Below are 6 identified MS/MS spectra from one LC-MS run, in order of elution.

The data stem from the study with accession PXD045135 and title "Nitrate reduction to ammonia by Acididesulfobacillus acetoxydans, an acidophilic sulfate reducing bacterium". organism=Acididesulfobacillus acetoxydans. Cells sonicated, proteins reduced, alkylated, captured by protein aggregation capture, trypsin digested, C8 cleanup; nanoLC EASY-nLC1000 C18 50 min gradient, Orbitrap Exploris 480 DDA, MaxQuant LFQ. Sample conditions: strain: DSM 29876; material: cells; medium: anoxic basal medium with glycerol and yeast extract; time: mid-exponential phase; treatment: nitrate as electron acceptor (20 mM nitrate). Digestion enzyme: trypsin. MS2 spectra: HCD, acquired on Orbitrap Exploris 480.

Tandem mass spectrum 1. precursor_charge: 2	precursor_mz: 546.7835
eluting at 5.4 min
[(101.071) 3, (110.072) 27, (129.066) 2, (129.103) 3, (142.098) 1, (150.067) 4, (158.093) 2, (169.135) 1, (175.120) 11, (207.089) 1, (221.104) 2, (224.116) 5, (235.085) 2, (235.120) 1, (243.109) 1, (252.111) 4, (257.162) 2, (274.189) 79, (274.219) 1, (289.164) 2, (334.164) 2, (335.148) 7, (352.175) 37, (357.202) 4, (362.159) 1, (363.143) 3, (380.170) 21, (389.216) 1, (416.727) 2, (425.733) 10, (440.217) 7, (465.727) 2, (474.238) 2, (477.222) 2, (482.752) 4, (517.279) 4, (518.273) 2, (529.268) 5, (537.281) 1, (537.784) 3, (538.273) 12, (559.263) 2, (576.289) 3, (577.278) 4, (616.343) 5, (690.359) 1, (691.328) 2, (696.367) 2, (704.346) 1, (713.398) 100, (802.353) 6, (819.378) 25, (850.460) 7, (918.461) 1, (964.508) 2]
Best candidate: GANHPVQDVR, probability 0.99
Mass error: +4.8 ppm
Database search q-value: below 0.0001
Protein: Carbamoyl phosphate synthase small chain (carA, A0A8S0Y056)
Peak assignments: 101.071 -> a2; 110.072 -> imm H; 129.066 -> b2; 158.093 -> y1-NH3; 175.120 -> y1; 224.116 -> internal NH-CO; 235.120 -> internal HP; 243.109 -> b3; 252.111 -> internal NH; 257.162 -> y2-NH3; 274.189 -> y2; 352.175 -> a4; 357.202 -> y6++; 362.159 -> b4-H2O; 363.143 -> b4-NH3; 380.170 -> b4; 389.216 -> y3; 416.727 -> y7-H2O++; 425.733 -> y7++; 440.217 -> internal PVQD; 474.238 -> y8-NH3++; 477.222 -> b5; 482.752 -> y8++; 517.279 -> y4; 518.273 -> y9++; 537.784 -> precursor-H2O++; 538.273 -> precursor-NH3++; 559.263 -> b6-NH3; 576.289 -> b6; 616.343 -> y5; 696.367 -> y6-NH3; 704.346 -> b7; 713.398 -> y6; 802.353 -> b8-NH3; 819.378 -> b8; 850.460 -> y7; 964.508 -> y8

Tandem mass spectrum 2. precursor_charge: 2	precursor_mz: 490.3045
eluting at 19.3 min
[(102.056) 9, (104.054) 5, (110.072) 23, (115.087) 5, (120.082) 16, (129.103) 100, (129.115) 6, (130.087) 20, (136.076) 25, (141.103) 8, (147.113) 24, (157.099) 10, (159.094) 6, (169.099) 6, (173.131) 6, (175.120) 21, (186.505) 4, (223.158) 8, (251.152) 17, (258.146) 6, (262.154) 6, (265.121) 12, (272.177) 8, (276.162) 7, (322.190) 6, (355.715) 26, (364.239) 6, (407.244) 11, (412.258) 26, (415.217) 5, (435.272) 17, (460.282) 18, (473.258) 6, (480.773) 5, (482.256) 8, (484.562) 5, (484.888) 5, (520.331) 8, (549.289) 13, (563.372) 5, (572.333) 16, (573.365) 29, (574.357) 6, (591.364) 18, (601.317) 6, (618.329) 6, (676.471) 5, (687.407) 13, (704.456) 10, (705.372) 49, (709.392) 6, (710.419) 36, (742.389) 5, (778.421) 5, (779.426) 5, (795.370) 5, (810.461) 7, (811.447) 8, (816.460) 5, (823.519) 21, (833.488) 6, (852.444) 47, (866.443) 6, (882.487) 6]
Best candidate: GVLHLALEK, probability 0.99
Mass error: +8.4 ppm
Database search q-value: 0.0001
Protein: Beta-Ala-Xaa dipeptidase (DEACI_3320, A0A8S0X0K9)
Peak assignments: 102.056 -> imm E; 110.072 -> imm H; 129.103 -> a2; 130.087 -> y1-NH3; 147.113 -> y1; 157.099 -> b2; 223.158 -> internal LH-CO; 251.152 -> internal LH; 258.146 -> y2-H2O; 276.162 -> y2; 322.190 -> internal HLA; 355.715 -> y6++; 364.239 -> internal LHL; 407.244 -> b4; 412.258 -> y7++; 435.272 -> internal LHLA; 460.282 -> y4; 520.331 -> b5; 563.372 -> a6; 573.365 -> y5; 591.364 -> b6; 704.456 -> b7; 710.419 -> y6; 823.519 -> y7; 833.488 -> b8

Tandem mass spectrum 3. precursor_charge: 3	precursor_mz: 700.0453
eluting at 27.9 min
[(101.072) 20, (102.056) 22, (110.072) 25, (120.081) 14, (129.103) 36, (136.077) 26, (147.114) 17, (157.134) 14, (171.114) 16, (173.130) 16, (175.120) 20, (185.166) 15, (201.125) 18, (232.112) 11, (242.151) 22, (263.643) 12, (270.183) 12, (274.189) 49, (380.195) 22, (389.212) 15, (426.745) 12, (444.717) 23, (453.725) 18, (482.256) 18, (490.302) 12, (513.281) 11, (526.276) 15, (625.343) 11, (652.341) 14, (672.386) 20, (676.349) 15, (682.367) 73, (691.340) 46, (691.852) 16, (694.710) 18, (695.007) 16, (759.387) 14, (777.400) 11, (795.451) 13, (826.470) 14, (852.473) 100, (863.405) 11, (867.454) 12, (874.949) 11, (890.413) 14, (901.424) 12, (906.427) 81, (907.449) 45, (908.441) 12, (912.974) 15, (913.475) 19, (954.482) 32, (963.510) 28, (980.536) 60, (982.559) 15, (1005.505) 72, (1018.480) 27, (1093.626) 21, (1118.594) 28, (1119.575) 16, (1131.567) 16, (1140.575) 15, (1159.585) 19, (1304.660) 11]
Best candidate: RVGAEYTEVLQGLGVHDVR, probability 0.99
Mass error: +8.3 ppm
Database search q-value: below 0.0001
Protein: Cyanophycinase (DEACI_0519, A0A8S0Y1S4)
Peak assignments: 101.072 -> imm Q; 102.056 -> imm E; 110.072 -> imm H; 120.081 -> b2-NH3++; 136.077 -> imm Y; 171.114 -> internal GL; 175.120 -> y1; 242.151 -> internal LQ; 263.643 -> y4++; 270.183 -> internal LGV; 274.189 -> y2; 380.195 -> b7-H2O++; 389.212 -> y3; 426.745 -> y8++; 444.717 -> b8-H2O++; 453.725 -> b8++; 482.256 -> y9-NH3++; 513.281 -> b5; 526.276 -> y4; 625.343 -> y5; 652.341 -> b12++; 676.349 -> b6; 682.367 -> y6; 759.387 -> b7-H2O; 777.400 -> b7; 795.451 -> y7; 852.473 -> y8; 906.427 -> b8; 912.974 -> b17++; 913.475 -> y17-NH3++; 963.510 -> y9-NH3; 980.536 -> y9; 1005.505 -> b9; 1093.626 -> y10; 1118.594 -> b10

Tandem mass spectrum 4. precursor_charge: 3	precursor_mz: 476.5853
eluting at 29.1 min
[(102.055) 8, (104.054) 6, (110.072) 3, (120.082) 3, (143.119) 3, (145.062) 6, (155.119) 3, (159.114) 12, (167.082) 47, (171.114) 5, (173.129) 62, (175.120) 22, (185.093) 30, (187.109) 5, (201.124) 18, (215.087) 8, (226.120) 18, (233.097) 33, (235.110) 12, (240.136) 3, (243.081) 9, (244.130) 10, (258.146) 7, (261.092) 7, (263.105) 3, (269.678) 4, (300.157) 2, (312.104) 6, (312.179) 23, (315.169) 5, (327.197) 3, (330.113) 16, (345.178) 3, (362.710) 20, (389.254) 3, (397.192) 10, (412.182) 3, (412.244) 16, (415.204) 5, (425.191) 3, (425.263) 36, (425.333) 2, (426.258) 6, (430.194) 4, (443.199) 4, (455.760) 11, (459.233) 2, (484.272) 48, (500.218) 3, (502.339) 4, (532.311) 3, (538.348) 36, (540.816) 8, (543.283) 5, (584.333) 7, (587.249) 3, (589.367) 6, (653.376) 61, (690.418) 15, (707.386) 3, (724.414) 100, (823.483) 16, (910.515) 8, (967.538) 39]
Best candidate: EMSLGSVADIIHR, probability 0.99
Mass error: +7.1 ppm
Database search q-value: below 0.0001
Protein: ATP-dependent 6-phosphofructokinase (pfkA, A0A8S0Y2V6)
Peak assignments: 102.055 -> a1; 104.054 -> imm M; 110.072 -> imm H; 143.119 -> internal LG-CO; 145.062 -> internal GS; 159.114 -> internal SV-CO; 171.114 -> internal LG; 173.129 -> internal SL-CO; 175.120 -> y1; 187.109 -> internal SV; 201.124 -> internal SL; 226.120 -> internal GSV-H2O; 233.097 -> a2; 240.136 -> internal SLG-H2O; 243.081 -> b2-H2O; 244.130 -> internal GSV; 258.146 -> internal SLG; 261.092 -> b2; 269.678 -> y4++; 300.157 -> internal ADI; 312.179 -> y2; 315.169 -> internal GSVA; 330.113 -> b3-H2O; 345.178 -> internal SLGS; 362.710 -> y6++; 412.244 -> y7++; 425.263 -> y3; 443.199 -> b4-H2O; 455.760 -> y8++; 484.272 -> y9++; 500.218 -> b5-H2O; 538.348 -> y4; 540.816 -> y10++; 584.333 -> y11++; 587.249 -> b6-H2O; 653.376 -> y5; 707.386 -> y6-NH3; 724.414 -> y6; 823.483 -> y7; 910.515 -> y8; 967.538 -> y9
Likely also present: DFTSILTR, 2+, precursor 476.76. Ions: 263.105 -> b2; 389.254 -> y3; 502.339 -> y4; 589.367 -> y5; 690.418 -> y6

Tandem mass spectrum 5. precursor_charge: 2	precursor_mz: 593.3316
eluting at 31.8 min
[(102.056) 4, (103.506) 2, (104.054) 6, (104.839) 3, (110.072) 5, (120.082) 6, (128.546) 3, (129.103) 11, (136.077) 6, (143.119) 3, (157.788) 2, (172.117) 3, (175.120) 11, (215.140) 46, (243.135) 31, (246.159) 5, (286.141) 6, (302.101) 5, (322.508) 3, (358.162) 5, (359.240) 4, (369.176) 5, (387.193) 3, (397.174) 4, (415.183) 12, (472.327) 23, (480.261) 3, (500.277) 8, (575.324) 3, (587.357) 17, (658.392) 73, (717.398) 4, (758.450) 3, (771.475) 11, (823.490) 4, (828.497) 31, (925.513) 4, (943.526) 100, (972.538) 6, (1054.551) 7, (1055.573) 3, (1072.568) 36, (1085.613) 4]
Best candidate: IEDGIADLLAR, probability 0.99
Mass error: +7.2 ppm
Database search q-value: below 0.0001
Protein: endopeptidase La (DEACI_0412, A0A8S0WL26)
Peak assignments: 102.056 -> imm E; 175.120 -> y1; 215.140 -> a2; 243.135 -> b2; 246.159 -> y2; 286.141 -> internal DGI; 302.101 -> internal EDG; 358.162 -> b3; 359.240 -> y3; 397.174 -> b4-H2O; 415.183 -> b4; 472.327 -> y4; 587.357 -> y5; 658.392 -> y6; 771.475 -> y7; 828.497 -> y8; 925.513 -> y9-H2O; 943.526 -> y9; 1054.551 -> y10-H2O; 1072.568 -> y10

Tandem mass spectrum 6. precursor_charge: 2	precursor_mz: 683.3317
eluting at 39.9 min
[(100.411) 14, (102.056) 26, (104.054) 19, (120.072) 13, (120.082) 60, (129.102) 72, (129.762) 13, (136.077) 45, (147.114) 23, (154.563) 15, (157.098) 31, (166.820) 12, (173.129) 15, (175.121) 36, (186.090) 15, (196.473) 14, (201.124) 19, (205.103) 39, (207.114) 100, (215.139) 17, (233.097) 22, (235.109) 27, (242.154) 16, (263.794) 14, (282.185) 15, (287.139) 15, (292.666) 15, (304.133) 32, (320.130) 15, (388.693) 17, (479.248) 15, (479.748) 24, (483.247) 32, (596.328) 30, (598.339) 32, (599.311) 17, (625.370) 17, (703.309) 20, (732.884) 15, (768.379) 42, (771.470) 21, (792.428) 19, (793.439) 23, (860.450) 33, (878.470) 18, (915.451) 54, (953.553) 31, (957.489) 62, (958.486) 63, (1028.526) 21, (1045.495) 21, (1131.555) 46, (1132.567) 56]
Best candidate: SFSSPFDFYLR, probability 0.90
Mass error: +6.4 ppm
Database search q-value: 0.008
Protein: Elongator protein 3/MiaB/NifB (DEACI_0319, A0A8S0WDY6)
Peak assignments: 120.082 -> imm F; 136.077 -> imm Y; 175.121 -> y1; 207.114 -> a2; 235.109 -> b2; 304.133 -> b3-H2O; 479.248 -> y7++; 598.339 -> y4; 957.489 -> y7; 958.486 -> y7 iso1; 1131.555 -> y9; 1132.567 -> y9 iso1
Likely also present: TMSPEEFAEIFGDLGGHGR, 3+, precursor 683.99. Ions: 233.097 -> b2; 320.130 -> b3; 483.247 -> y5; 596.328 -> y6; 768.379 -> y8; 915.451 -> y9